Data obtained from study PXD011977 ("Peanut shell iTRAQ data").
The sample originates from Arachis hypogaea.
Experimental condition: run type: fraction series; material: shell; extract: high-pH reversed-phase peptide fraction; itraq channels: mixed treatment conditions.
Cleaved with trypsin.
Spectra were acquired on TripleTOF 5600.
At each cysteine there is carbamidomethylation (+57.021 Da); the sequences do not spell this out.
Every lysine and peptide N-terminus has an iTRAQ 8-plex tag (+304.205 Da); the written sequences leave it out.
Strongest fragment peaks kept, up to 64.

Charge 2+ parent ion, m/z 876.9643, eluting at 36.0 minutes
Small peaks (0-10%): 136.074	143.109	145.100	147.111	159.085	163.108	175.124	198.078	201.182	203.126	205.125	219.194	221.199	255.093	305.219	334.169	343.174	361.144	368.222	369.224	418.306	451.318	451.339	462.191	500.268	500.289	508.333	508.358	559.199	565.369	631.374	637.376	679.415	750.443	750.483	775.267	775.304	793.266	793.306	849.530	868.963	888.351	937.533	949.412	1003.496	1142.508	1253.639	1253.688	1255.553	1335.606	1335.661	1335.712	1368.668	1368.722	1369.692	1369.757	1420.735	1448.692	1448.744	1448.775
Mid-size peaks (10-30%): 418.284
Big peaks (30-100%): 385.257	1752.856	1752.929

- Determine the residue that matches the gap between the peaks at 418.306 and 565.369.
  Observed difference: 147.063. Matching residue: phenylalanine (F). Residue mass: 147.068.

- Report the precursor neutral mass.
  M = (m/z − 1.00728) × 2 = 1751.914 Da.

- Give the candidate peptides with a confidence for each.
  LFNASTSLDDPLR - 0.99

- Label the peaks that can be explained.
  385.26 y3, 500.29 y4, 750.44 b4, 418.31 b1, 1335.66 y12, 1253.69 b9, 565.37 b2, 1003.50 y9, 1368.67 b10, 1448.74 b11-NH3, 679.42 b3

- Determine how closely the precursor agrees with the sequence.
  Theory gives m/z 876.9753; the error is then -12.6 ppm.

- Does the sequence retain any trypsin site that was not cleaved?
  There are none.

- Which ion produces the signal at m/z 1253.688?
  The ion observed at m/z 1253.688 is b9. It represents the first 9 residues (LFNASTSLD), charge 1+.